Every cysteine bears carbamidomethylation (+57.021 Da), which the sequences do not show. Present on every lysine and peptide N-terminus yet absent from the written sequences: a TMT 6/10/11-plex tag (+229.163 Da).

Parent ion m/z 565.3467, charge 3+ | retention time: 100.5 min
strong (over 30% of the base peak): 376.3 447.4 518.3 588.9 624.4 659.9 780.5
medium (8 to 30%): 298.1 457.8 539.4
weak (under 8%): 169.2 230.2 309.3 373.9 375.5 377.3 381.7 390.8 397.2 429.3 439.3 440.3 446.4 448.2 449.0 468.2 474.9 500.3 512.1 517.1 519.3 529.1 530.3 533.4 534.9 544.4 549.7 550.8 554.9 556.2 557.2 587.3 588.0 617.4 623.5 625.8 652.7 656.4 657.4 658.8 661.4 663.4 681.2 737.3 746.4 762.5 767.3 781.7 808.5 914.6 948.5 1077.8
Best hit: PLPGSVPAEVAAK - 99%
Elemental formula: C72[13C]8H134N16[15N]2O21
Intensity explained: 86%
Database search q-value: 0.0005
Organism: Paratrimastix pyriformis
Precursor neutral mass: 1693.018 Da
Residues the ladder does not order: P1-L2, P3-G4, S5-V6
Fragment matches: y1 +K (376.3), y2 +A (447.4), y3 +A (518.3), y4 +V (617.4), y7 +PAE (914.6), y7++ (457.8), b2 +PL (440.3), b4++ +PG (298.1), b6 +SV (780.5), b7++ +P (439.3), b8 +A (948.5), b8++ (474.9), b9 +E (1077.8), b9++ (539.4), b10++ +V (588.9), b11++ +A (624.4), b12++ +A (659.9), y2-H2O (429.3), y3-H2O (500.3), b9-H2O++ (530.3), y1 isotope (377.3), y2 isotope (448.2), b6 isotope (781.7)

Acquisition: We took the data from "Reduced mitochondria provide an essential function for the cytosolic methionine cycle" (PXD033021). organism=Paratrimastix pyriformis. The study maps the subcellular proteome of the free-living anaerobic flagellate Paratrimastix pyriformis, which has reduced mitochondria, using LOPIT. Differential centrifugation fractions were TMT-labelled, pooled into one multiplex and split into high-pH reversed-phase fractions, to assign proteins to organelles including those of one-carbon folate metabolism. Sample details: material: cells; tmt channels: differential centrifugation subcellular fractions (LOPIT). Cleavage enzyme: trypsin. Instrument: Orbitrap Fusion, CID. Low-resolution MS/MS; allow 0.5 m/z on fragment masses.